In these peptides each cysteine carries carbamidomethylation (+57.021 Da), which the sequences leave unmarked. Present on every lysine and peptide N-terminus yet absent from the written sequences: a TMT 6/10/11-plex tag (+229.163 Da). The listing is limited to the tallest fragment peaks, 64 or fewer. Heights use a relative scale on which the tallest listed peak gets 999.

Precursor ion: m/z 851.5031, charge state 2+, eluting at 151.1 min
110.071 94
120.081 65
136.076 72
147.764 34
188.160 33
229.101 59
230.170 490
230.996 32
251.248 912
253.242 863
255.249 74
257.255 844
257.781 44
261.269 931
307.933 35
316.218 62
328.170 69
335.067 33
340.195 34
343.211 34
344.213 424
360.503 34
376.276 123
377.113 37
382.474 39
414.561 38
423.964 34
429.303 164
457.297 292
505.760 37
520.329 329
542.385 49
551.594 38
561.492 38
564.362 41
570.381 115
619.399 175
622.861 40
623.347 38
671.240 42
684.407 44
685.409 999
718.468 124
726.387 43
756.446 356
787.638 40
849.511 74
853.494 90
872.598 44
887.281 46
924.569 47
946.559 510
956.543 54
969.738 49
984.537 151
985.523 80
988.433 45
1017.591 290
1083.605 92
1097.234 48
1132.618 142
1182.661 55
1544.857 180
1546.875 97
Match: NLLDAPMVVGSK (prob. 99%)
Chemical formula: C70[13C]8H134N16[15N]2O21S
Mass error: +0.9 ppm
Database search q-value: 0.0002
Precursor neutral mass: 1700.992 Da
Order taken from the database: G10-S11
Ions assigned:
229.101	int PM
230.170	intact tag
316.218	a1
328.170	int PMV
344.213	b1
376.276	y1
429.303	a2
457.297	b2
520.329	y3
542.385	a3
570.381	b3
619.399	y4
685.409	b4
718.468	y5
756.446	b5
849.511	y6
853.494	b6
946.559	y7
956.543	a7
984.537	b7
1017.591	y8
1083.605	b8
1132.618	y9
1182.661	b9

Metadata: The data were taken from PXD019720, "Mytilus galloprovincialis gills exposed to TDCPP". The analysed material came from Mytilus galloprovincialis. The sample: run type: fraction series; material: gills; mixed conditions: control, solvent control (acetone) and TDCPP 10 µg/L at 7 and 28 days; extract: high pH reversed-phase peptide fraction; fraction: fraction 7. The proteins had been digested by trypsin. The instrument was LTQ Orbitrap Elite.